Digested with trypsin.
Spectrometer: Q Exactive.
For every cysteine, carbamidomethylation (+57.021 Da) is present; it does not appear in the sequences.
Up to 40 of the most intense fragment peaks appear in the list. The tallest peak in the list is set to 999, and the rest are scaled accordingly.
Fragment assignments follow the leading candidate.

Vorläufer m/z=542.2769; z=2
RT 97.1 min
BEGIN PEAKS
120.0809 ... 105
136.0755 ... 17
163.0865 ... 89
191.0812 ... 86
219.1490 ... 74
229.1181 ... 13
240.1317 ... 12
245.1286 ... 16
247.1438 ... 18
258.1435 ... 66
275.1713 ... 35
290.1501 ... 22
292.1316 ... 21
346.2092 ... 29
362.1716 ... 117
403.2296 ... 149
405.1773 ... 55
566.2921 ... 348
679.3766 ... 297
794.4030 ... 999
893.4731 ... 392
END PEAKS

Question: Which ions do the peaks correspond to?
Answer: y2 +QK at 275.1713; y3 +A at 346.2092; y4 +G at 403.2296; y5 +Y at 566.2921; y6 +L at 679.3766; y7 +D at 794.4030; y8 +V at 893.4731; b1 +[Carbamyl]-F at 191.0812; b2 +V at 290.1501; b3 +D at 405.1773; y2-NH3 at 258.1435; a1 at 163.0865; DL internal at 229.1181; YGA internal at 292.1316; imm. F at 120.0809; imm. Y at 136.0755

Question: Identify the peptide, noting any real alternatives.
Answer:
#1 [Carbamyl]-FVDLYGAQK 85%

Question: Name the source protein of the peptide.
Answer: Trifunctional enzyme subunit alpha, mitochondrial (HADHA, P40939), residues 720 to 728.

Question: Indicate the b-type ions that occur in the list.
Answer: b1, b2 and b3.